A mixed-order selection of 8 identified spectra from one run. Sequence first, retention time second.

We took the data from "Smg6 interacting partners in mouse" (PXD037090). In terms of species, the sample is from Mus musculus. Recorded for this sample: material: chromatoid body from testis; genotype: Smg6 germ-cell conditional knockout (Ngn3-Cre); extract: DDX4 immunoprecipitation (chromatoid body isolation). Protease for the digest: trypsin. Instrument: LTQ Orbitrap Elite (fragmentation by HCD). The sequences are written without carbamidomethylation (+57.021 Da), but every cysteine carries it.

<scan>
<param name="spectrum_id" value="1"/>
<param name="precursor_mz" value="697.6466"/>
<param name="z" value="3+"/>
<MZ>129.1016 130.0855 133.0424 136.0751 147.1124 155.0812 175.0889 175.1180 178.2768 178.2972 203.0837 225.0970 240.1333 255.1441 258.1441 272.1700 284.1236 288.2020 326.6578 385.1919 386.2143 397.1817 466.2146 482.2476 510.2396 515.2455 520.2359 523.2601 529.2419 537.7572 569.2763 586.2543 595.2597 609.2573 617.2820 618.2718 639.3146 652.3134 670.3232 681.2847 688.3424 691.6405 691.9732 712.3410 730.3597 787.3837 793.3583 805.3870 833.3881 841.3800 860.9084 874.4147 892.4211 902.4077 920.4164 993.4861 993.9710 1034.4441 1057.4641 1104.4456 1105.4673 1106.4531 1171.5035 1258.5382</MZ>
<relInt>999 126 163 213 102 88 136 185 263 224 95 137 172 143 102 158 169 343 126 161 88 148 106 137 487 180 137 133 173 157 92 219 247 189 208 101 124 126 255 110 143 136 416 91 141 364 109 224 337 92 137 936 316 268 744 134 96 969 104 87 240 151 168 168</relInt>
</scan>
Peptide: RGGNPSTYSHCSGLCANPR
Posterior probability: 0.99
Next best: n/a
Peak labels: 1034.4441 = y9 | 874.4147 = y8 | 920.4164 = b9 | 691.9732 = prec-NH3^3 | 787.3837 = y7 | 833.3881 = b8 | 892.4211 = a9 | 902.4077 = b9-H2O | 670.3232 = b7 | 805.3870 = a8 | 586.2543 = y10^2 | 136.0751 = imm(Y) | 617.2820 = y5 | 609.2573 = b11^2 | 175.1180 = y1 | 529.2419 = b10^2 | 240.1333 = int(SGL-H2O) | 1171.5035 = y10 | 1258.5382 = y11 | 133.0424 = imm(C(cam)) | 385.1919 = b4 | 272.1700 = y2 | 255.1441 = y2-NH3 | 730.3597 = y6 | 225.0970 = int(SH) | 520.2359 = b10-H2O^2 | 482.2476 = b5 | 691.6405 = prec-H2O^3 | 652.3134 = b7-H2O | 326.6578 = b7-H2O^2 | 681.2847 = b13^2 | 258.1441 = int(SGL) | 569.2763 = b6 | 386.2143 = y3
Retention time: 9.2 min

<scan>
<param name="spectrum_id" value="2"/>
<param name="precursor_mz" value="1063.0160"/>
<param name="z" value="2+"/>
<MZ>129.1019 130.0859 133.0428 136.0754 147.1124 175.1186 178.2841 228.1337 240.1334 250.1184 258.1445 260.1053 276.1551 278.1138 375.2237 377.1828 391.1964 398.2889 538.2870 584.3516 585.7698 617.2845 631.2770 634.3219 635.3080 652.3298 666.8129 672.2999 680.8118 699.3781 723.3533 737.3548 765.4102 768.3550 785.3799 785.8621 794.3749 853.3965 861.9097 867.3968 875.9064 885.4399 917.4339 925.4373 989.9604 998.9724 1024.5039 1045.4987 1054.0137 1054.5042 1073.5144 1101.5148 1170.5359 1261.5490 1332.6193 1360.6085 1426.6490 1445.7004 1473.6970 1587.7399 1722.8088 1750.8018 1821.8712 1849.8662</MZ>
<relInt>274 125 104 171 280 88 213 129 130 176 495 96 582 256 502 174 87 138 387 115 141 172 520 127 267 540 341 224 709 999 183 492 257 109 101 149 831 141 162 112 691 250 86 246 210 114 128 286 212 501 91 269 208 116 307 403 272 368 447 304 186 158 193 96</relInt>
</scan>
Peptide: KLRGEDGESECVINYVEK
Posterior probability: 0.99
Next best: n/a
Peak labels: 699.3781 = b6 | 794.3749 = b14^2 | 680.8118 = b12^2 | 875.9064 = b15^2 | 276.1551 = y2 | 652.3298 = y5 | 631.2770 = b11^2 | 375.2237 = y3 | 1054.5042 = prec-NH3^2 | 258.1445 = y2-H2O | 737.3548 = b13^2 | 1473.6970 = b13 | 1360.6085 = b12 | 538.2870 = y4 | 1445.7004 = a13 | 1332.6193 = a12 | 1587.7399 = b14 | 147.1124 = y1 | 129.1019 = y1-H2O | 1426.6490 = y12 | 1101.5148 = b10 | 635.3080 = y5-NH3 | 765.4102 = y6 | 278.1138 = int(NY) | 885.4399 = b8 | 925.4373 = b16^2 | 672.2999 = b12-NH3^2 | 1054.0137 = prec-H2O^2 | 989.9604 = b17^2 | 1821.8712 = a16 | 1722.8088 = a15 | 250.1184 = int(NY-CO) | 377.1828 = int(NYV) | 136.0754 = imm(Y) | 1750.8018 = b15 | 785.8621 = b14-NH3^2 | 398.2889 = b3 | 228.1337 = int(IN) | 1024.5039 = y8 | 634.3219 = y5-H2O | 130.0859 = y1-NH3 | 1261.5490 = b11 | 584.3516 = b5 | 998.9724 = y17^2 | 867.3968 = b15-NH3^2 | 133.0428 = imm(C(cam)) | 1849.8662 = b16 | 260.1053 = int(CV) | 1073.5144 = a10 | 391.1964 = int(INY)
Retention time: 15.2 min

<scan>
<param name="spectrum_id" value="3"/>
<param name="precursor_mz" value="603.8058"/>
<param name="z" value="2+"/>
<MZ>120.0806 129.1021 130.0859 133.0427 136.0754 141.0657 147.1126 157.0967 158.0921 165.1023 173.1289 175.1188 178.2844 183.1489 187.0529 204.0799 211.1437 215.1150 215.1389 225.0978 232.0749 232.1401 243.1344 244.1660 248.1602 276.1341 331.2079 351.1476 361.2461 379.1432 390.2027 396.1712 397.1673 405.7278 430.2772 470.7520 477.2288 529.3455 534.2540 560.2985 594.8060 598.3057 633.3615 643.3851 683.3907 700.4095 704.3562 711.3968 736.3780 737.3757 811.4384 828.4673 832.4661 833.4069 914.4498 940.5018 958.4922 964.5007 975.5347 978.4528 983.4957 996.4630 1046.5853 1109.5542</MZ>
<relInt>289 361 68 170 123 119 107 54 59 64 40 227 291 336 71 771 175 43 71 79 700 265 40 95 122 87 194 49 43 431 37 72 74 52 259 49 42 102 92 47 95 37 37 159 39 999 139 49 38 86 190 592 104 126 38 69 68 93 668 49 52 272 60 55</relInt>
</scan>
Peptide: CAFQGNVVVGR
Posterior probability: 0.99
Next best: n/a
Peak labels: 700.4095 = y7 | 204.0799 = a2 | 232.0749 = b2 | 975.5347 = y9 | 828.4673 = y8 | 379.1432 = b3 | 129.1021 = int(VG-CO) | 120.0806 = imm(F) | 232.1401 = y2 | 430.2772 = y4 | 175.1188 = y1 | 331.2079 = y3 | 811.4384 = y8-NH3 | 133.0427 = a1 | 643.3851 = y6 | 529.3455 = y5 | 594.8060 = prec-H2O^2 | 276.1341 = int(FQ) | 158.0921 = y1-NH3 | 157.0967 = int(VG) | 351.1476 = a3 | 215.1150 = y2-NH3
Retention time: 13.8 min

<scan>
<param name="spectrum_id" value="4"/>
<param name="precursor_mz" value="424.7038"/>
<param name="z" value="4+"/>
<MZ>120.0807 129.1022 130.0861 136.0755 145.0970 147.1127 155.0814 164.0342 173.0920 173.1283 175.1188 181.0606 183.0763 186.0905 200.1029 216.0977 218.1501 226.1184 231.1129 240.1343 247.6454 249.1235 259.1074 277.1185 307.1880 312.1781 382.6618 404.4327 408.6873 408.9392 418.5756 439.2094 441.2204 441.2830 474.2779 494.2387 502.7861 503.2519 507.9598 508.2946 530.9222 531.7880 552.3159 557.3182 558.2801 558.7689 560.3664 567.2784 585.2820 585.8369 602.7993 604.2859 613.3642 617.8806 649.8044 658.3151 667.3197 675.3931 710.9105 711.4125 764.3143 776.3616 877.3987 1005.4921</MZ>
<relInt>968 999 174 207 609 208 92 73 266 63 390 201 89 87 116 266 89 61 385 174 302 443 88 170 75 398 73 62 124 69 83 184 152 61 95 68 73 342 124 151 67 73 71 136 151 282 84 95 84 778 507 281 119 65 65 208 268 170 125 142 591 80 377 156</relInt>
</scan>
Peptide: SQFEAQKICYEHR
Posterior probability: 0.99
Next best: n/a
Peak labels: 120.0807 = imm(F) | 764.3143 = y5 | 602.7993 = y9^2 | 249.1235 = int(FE-CO) | 312.1781 = y2 | 175.1188 = y1 | 877.3987 = y6 | 503.2519 = y7^2 | 558.7689 = y8-NH3^2 | 604.2859 = y4 | 667.3197 = y10^2 | 216.0977 = b2 | 658.3151 = y10-H2O^2 | 136.0755 = imm(Y) | 277.1185 = int(FE) | 1005.4921 = y7 | 441.2204 = y3 | 558.2801 = y8-H2O^2 | 200.1029 = int(AQ) | 567.2784 = y8^2 | 259.1074 = int(FE-H2O) | 382.6618 = y5^2 | 494.2387 = y11^3 | 441.2830 = int(AQKI)
Retention time: 10.9 min

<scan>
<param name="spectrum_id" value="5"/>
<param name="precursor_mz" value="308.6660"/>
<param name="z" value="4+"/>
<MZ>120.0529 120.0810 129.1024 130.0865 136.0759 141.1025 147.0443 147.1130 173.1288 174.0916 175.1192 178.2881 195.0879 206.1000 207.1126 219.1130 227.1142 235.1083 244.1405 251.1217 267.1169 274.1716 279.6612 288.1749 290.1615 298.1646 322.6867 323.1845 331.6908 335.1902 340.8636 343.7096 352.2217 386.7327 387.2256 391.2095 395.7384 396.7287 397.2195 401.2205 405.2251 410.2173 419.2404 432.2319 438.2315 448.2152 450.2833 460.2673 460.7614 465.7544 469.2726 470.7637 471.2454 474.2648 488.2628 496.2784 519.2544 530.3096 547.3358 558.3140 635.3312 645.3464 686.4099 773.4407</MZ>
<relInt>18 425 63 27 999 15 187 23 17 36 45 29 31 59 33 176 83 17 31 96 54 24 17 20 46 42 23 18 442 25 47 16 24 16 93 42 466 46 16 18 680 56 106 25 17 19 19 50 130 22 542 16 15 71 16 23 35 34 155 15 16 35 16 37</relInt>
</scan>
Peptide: YMFSRPFRK
Posterior probability: 0.99
Next best: n/a
Peak labels: 136.0759 = imm(Y) | 469.2726 = y7^2 | 395.7384 = y6^2 | 120.0810 = imm(F) | 547.3358 = y4 | 460.7614 = y7-NH3^2 | 387.2256 = y6-NH3^2 | 129.1024 = y1-H2O | 267.1169 = a2 | 460.2673 = y7-H2O^2 | 391.2095 = int(FSR) | 773.4407 = y6-NH3 | 530.3096 = y4-NH3 | 207.1126 = int(FS-CO) | 244.1405 = int(SR) | 130.0865 = y1-NH3 | 274.1716 = y4^2 | 352.2217 = y5^2 | 147.1130 = y1 | 450.2833 = y3 | 235.1083 = int(FS) | 488.2628 = int(FSRP) | 343.7096 = y5-NH3^2 | 386.7327 = y6-H2O^2 | 686.4099 = y5-NH3
Retention time: 12.0 min

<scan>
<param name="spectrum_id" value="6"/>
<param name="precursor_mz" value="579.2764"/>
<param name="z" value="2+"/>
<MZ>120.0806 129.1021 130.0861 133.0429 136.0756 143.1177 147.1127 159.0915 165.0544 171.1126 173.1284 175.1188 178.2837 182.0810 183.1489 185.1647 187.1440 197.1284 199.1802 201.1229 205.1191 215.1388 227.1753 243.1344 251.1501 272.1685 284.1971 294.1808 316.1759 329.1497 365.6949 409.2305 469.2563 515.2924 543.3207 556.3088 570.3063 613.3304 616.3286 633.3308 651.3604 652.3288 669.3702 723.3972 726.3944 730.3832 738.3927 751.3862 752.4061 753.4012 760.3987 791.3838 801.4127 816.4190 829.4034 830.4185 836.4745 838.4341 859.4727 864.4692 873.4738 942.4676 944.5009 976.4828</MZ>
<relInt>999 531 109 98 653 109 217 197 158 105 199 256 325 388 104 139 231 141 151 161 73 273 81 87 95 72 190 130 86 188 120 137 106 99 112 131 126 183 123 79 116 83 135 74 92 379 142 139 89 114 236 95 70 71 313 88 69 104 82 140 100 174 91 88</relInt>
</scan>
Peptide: AFLHTVCFY
Posterior probability: 0.99
Next best: n/a
Peak labels: 120.0806 = imm(F) | 136.0756 = imm(Y) | 182.0810 = y1 | 829.4034 = b7 | 329.1497 = y2 | 669.3702 = b6 | 570.3063 = b5 | 651.3604 = b6-H2O | 469.2563 = b4 | 133.0429 = imm(C(cam)) | 976.4828 = b8 | 801.4127 = a7
Retention time: 23.5 min

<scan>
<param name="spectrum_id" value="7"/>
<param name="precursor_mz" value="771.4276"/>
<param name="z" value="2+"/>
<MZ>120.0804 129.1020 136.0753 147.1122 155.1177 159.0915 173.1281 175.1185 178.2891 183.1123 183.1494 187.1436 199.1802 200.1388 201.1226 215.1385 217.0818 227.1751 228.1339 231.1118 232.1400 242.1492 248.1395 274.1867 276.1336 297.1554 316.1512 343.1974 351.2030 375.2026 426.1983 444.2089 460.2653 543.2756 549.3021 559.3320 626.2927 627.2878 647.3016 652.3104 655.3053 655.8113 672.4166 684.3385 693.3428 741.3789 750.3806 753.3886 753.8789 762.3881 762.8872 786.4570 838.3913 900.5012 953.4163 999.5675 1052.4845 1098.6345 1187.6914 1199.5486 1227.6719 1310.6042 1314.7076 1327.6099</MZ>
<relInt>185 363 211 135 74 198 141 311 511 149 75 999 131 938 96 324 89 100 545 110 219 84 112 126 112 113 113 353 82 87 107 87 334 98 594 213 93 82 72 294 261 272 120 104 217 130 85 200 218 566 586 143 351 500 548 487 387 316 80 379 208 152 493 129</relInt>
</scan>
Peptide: NLSEVVNNIVWVR
Posterior probability: 0.99
Next best: n/a
Peak labels: 200.1388 = a2 | 228.1339 = b2 | 900.5012 = y7 | 1314.7076 = y11 | 999.5675 = y8 | 460.2653 = y3 | 1098.6345 = y9 | 175.1185 = y1 | 559.3320 = y4 | 1227.6719 = y10 | 159.0915 = imm(W) | 786.4570 = y6 | 274.1867 = y2 | 672.4166 = y5 | 297.1554 = b3-H2O | 316.1512 = int(SEV) | 426.1983 = b4-H2O | 543.2756 = b5 | 444.2089 = b4
Retention time: 28.6 min

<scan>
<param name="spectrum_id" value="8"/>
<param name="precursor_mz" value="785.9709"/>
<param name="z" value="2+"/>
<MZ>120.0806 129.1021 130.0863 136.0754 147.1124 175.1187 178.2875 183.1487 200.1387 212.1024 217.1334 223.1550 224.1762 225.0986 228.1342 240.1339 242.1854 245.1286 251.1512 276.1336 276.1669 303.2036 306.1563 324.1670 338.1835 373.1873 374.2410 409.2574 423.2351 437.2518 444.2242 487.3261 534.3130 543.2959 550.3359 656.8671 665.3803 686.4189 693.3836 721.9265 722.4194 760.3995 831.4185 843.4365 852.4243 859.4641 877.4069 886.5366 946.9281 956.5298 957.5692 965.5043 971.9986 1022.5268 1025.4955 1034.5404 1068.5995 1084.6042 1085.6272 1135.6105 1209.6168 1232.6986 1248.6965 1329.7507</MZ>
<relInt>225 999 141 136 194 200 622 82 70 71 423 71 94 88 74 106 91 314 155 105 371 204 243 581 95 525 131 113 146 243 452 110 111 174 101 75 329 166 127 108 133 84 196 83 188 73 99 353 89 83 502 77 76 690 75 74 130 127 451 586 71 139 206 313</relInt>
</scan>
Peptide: KLPFQAVTAQLAGVK
Posterior probability: 0.99
Next best: n/a
Peak labels: 129.1021 = y1-H2O | 373.1873 = int(PFQ) | 957.5692 = y10 | 444.2242 = int(PFQA) | 1085.6272 = y11 | 886.5366 = y9 | 665.3803 = y13^2 | 1329.7507 = y13 | 120.0806 = imm(F) | 303.2036 = y3 | 147.1124 = y1 | 543.2959 = int(PFQAV) | 686.4189 = y7 | 130.0863 = y1-NH3 | 1232.6986 = y12 | 374.2410 = y4 | 1068.5995 = y11-NH3 | 1084.6042 = b10 | 534.3130 = y11-H2O^2 | 487.3261 = y5 | 721.9265 = y14^2 | 224.1762 = b2-H2O | 242.1854 = b2 | 656.8671 = y13-NH3^2 | 228.1342 = int(AGV)
Retention time: 23.2 min